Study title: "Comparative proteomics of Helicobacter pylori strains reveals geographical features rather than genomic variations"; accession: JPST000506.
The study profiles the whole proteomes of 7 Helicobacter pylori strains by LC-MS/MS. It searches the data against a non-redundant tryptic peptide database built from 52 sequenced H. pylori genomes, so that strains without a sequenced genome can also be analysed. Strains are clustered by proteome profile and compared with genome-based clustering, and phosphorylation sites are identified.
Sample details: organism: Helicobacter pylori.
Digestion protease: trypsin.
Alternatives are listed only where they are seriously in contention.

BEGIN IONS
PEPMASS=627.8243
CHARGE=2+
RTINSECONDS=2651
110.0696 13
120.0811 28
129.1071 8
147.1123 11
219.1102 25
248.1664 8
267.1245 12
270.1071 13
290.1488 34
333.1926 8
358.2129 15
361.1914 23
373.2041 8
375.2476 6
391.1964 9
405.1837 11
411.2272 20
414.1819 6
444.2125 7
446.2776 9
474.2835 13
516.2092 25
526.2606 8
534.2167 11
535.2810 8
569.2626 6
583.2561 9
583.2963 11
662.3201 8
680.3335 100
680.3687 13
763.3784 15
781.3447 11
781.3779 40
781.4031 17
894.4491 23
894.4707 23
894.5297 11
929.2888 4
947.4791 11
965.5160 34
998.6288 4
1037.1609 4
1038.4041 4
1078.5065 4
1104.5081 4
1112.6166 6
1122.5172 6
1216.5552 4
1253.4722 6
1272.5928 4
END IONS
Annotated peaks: 147.1123 [y1] | 248.1664 [y2] | 411.2272 [y3] | 526.2606 [y4] | 583.2561 [y5] | 680.3335 [y6] | 781.3779 [y7] | 391.1964 [y7++] | 894.4491 [y8] | 965.5160 [y9] | 1112.6166 [y10] | 290.1488 [b3] | 361.1914 [b4] | 474.2835 [b5] | 129.1071 [y1-H2O] | 662.3201 [y6-H2O] | 763.3784 [y7-H2O] | 947.4791 [y9-H2O] | 583.2963 [y11-H2O++] | 333.1926 [a4] | 446.2776 [a5] | 270.1071 [PGD internal] | 120.0811 [immonium F]
Candidates:
1. AAFALTPGDYTK [99%]
Bond coverage: 10 of 11 | Protein match: Putative peptidyl-prolyl cis-trans isomerase HP_0175 (HP_0175, P56112) | Stretches of unproven order: none